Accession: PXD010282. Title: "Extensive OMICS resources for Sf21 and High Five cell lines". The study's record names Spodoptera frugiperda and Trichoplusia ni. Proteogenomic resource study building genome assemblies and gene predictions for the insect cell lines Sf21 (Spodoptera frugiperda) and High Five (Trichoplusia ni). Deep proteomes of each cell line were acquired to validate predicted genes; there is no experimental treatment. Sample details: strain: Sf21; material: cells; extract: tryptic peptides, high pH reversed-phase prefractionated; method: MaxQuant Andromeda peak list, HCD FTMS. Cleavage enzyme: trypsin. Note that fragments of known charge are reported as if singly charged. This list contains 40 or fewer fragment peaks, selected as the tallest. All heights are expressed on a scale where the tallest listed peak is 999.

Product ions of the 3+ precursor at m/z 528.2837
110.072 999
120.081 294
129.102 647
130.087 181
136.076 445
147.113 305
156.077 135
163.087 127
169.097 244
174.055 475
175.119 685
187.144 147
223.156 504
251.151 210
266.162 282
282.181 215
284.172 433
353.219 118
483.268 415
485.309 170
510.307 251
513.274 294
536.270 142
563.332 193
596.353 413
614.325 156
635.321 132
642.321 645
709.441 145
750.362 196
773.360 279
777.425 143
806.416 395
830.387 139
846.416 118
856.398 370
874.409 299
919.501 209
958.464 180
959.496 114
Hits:
#1 LRQDEMTLIAQHK: confident
Modified residues: none | Formula: C67H115N21O21S | Mass error: -0.3 ppm | Backbone bonds with an ion: 8 of 12 | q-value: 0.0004 | Observed mass: 1581.829 Da | Stretches of unproven order: L1-D4, A10-Q11
Fragment annotation:
110.072 → imm H
129.102 → y1-H2O+
642.321 → b5+
284.172 → y2+
483.268 → y4+
596.353 → y5+
856.398 → b7-H2O+
147.113 → y1+
874.409 → b7+
513.274 → b4+
266.162 → y2-H2O+
773.360 → b6+
130.087 → y1-NH3+
614.325 → a5+
709.441 → y6+
846.416 → a7+